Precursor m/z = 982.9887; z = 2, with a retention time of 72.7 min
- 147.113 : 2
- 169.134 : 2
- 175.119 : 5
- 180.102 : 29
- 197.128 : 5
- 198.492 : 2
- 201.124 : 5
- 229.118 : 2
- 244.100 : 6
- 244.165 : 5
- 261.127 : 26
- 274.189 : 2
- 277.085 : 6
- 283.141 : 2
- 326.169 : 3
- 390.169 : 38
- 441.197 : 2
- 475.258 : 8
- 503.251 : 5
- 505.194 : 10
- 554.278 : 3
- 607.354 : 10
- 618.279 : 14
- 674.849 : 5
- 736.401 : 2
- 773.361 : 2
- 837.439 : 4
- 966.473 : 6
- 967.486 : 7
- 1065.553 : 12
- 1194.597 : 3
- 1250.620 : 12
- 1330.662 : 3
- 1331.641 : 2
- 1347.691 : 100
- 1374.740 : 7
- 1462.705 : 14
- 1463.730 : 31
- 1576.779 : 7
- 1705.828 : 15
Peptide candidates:
  IM(ox)EIDPGQVETEFSVVR - 99%
Modified residues: oxidation on M2
Elemental formula: C85H137N21O30S
Calculated mass: 1963.9561 Da
Matched intensity: 70%
Bonds covered: 12 of 16
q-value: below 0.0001
Organism: Sordaria macrospora
Precursor neutral mass: 1963.963 Da
Order not shown by the fragments: I1-M2, G7-Q8, F13-V15
Matched peaks:
1347.691 y12
390.169 b3
261.127 b2
1462.705 y13
618.279 b5
1250.620 y11
1065.553 y9
505.194 int. M(ox)EID
607.354 y5
475.258 a4
277.085 int. M(ox)E
966.473 y8
201.124 int. ID-CO
197.128 b2-CH4SO
503.251 b4
175.119 y1
837.439 y7
326.169 b3-CH4SO
1330.662 y12-NH3
554.278 b5-CH4SO
274.189 y2
283.141 int. PGQ
229.118 int. ID
736.401 y6

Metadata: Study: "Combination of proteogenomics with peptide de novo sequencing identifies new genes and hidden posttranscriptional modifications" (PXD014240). Taxonomy: Sordaria macrospora. Recorded for this sample: strain: R19027 (wild type); genotype: wild type; genome: PRJNA391581; material: mycelium; time: 7 days; medium: BMM liquid medium; method: trypsin digestion, pH 8. The protease used was trypsin.